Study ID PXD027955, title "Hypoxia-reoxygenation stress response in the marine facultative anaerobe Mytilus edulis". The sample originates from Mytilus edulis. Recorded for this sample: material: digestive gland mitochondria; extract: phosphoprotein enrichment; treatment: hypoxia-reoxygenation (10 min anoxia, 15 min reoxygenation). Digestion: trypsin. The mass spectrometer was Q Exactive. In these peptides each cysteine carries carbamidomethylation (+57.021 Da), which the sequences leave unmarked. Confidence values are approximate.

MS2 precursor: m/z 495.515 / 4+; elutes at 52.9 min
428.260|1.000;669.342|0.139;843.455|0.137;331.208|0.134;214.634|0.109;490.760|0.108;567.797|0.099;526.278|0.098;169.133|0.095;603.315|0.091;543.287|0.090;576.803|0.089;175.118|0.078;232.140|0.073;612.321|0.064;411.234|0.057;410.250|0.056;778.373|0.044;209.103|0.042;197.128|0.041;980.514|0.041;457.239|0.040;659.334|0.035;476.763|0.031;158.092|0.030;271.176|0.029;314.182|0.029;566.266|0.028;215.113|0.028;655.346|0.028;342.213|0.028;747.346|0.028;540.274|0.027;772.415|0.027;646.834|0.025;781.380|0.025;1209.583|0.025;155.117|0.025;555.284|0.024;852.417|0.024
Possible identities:
  KAAADTTLAHATANVDPVGR [firm]
Formula: C83H139N27O29
Bonds covered: 16 of 19
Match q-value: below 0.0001
Neutral mass: 1978.031 Da
Order not fixed by the main ion series: K1-A3
Peak labels:
y4	428.260
b14++	669.342
b9	843.455
y3	331.208
y4++	214.634
b10++	490.760
b12-H2O++	567.797
b11++	526.278
PV-CO internal	169.133
b13-H2O++	603.315
y5	543.287
b12++	576.803
y1	175.118
y2	232.140
b13++	612.321
y4-NH3	411.234
y4-H2O	410.250
AH internal	209.103
PV internal	197.128
b10	980.514
b5	457.239
b7	659.334
y1-NH3	158.092
b3	271.176
y3-NH3	314.182
y2-NH3	215.113
b4	342.213
b6-H2O	540.274
b8	772.415